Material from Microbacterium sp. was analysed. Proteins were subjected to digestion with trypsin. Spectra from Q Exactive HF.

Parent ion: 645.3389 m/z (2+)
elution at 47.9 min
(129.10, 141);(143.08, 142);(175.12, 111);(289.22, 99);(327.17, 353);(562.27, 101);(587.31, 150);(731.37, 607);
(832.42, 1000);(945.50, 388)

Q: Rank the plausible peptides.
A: AATTLTGSPDLSR [99%]

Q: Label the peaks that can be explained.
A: y1 175.12 | y5 587.31 | y7 731.37 | y8 832.42 | y9 945.50 | b2 143.08 | b4-H2O 327.17

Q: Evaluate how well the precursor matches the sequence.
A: Expected m/z 645.3384; deviation +0.7 ppm.

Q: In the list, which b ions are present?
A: b2.